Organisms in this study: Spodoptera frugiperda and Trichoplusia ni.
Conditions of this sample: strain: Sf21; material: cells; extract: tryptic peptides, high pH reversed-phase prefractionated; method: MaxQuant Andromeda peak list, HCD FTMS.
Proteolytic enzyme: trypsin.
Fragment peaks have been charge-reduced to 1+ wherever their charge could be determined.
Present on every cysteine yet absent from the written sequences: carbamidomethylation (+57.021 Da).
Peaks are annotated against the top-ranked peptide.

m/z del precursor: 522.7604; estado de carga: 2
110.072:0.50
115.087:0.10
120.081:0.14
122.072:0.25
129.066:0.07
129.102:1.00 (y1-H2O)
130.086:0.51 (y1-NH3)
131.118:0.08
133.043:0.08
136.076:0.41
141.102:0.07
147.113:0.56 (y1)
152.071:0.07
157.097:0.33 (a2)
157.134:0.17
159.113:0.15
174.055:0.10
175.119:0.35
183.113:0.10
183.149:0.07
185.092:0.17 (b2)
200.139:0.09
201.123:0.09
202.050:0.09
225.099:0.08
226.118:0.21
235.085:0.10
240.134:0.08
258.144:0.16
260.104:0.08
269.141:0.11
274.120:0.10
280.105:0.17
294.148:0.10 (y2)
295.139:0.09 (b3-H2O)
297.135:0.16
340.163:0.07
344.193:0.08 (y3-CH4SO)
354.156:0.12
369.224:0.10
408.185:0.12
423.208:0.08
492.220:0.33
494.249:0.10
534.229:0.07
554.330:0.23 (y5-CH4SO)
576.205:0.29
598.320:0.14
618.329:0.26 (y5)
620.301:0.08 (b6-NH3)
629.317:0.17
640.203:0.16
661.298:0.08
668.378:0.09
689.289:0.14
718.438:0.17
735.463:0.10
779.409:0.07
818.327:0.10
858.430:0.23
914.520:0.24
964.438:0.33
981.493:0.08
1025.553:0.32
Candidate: SPQNPLNM[+15.9949]K
Probability correct: 0.99
Not ruled out: none found
Modified residues: oxidation on M8; Calculated monoisotopic mass: 1043.5070 Da; Intensity explained: 30%; Bond coverage: 4 of 8; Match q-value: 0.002; Organism: Spodoptera frugiperda; Measured neutral mass: 1043.506 Da